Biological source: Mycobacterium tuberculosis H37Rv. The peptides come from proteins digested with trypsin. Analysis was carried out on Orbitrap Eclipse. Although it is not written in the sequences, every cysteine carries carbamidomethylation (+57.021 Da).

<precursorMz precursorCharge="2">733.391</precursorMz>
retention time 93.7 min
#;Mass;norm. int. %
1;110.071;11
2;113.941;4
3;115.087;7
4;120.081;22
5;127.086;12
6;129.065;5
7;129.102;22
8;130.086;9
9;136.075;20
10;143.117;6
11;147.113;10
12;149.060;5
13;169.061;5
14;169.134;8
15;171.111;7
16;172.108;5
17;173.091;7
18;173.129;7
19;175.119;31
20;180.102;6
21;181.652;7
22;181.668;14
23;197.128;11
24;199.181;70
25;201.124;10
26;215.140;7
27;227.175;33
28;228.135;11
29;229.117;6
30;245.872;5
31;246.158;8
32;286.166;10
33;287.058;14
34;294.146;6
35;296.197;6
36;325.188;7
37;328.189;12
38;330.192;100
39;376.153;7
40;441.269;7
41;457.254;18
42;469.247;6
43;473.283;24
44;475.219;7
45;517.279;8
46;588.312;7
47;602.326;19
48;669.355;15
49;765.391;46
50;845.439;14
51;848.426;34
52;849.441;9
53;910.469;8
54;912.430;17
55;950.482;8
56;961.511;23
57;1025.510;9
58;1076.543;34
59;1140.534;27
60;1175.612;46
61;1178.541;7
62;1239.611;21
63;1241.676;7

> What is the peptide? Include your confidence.
- LIVDLM[+15.9949]YEGGLAR: 0.99

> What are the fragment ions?
175.119,y1+
246.158,y2+
473.283,y5+
602.326,y6+
765.391,y7+
912.430,y8+
1025.510,y9+
1140.534,y10+
1239.611,y11+
227.175,b2+
441.269,b4+
848.426,y8-CH4SO+
961.511,y9-CH4SO+
1076.543,y10-CH4SO+
1175.612,y11-CH4SO+
199.181,a2+
228.135,int(GGL)
328.189,int(IVD)
376.153,int(DLM[+15.9949])
475.219,int(VDLM[+15.9949])
136.075,imm(Y)

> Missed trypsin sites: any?
Missed sites: 0.